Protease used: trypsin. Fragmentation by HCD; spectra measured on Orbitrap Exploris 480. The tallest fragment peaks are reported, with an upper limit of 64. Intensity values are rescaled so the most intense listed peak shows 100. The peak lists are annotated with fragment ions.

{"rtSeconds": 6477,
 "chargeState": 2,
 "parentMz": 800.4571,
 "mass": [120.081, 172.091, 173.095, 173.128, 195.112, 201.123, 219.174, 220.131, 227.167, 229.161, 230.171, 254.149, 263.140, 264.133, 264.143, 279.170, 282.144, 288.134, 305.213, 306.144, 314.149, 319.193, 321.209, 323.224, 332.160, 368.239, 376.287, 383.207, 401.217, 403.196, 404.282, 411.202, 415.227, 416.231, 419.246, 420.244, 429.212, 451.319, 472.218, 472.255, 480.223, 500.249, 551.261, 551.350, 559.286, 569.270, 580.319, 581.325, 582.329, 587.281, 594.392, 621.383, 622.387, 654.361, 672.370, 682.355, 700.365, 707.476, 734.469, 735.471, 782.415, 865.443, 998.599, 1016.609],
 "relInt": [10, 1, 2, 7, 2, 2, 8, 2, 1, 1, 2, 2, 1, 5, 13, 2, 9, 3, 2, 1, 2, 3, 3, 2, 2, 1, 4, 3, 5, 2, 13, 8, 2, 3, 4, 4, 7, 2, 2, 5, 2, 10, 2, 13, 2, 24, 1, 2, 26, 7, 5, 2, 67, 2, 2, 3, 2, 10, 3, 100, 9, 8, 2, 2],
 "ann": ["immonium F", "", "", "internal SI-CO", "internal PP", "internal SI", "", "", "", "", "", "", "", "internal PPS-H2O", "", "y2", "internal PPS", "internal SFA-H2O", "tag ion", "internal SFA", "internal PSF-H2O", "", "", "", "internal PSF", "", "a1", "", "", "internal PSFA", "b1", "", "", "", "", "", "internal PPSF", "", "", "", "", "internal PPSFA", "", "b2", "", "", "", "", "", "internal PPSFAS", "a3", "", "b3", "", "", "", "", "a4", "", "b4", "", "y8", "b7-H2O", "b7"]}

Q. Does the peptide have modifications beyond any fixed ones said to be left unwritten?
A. Yes, this peptide has a TMTpro tag on the N-terminus.

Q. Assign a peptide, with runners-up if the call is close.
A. [TMTpro]-VFAIPPSFASIF (confidence 99%)

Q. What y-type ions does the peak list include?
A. y2 and y8.

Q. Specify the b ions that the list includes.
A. b1, b2, b3, b4 and b7.

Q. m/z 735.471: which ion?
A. The peak at m/z 735.471 is the ion b4, which here means the first 4 residues (VFAI), charge 1+.

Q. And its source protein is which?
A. Immunoglobulin heavy constant mu (IGHM, P01871), residues 224 to 235; number of other genes with the same peptide: 1.